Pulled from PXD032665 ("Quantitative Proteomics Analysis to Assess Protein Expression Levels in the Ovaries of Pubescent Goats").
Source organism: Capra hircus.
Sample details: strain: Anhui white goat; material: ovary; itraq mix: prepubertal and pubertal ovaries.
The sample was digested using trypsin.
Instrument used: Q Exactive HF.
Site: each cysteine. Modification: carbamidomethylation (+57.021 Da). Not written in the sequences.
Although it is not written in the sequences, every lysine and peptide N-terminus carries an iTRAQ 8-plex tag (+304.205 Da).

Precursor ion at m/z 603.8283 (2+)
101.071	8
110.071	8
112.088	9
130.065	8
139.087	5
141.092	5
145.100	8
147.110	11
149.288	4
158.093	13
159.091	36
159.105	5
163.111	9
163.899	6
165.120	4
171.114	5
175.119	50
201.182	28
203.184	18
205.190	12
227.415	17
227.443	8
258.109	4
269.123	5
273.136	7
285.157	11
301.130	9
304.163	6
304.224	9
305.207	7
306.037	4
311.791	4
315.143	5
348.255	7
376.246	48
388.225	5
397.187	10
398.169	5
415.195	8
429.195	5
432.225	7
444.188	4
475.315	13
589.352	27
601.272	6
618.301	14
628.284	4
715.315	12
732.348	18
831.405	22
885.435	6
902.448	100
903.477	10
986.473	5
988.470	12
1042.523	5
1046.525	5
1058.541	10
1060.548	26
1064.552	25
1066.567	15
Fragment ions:
175.119: y1
304.163: y2
432.225: y3
618.301: y4
732.348: y5
831.405: y6
376.246: b1
475.315: b2
589.352: b3
158.093: y1-NH3
415.195: y3-NH3
601.272: y4-NH3
715.315: y5-NH3
348.255: a1
444.188: int WQE
101.071: Q immonium
112.088: R-NH3 immonium
159.091: W immonium
Suggested sequence: AVNWQER
Conf.: firm, 99%
Precursor mass error: -3.3 ppm | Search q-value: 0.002 | Source protein: Opioid growth factor receptor (OGFr) conserved domain-containing protein (A0A8C2XVF4) | Species: Capra hircus | Residues whose order the peaks leave open: none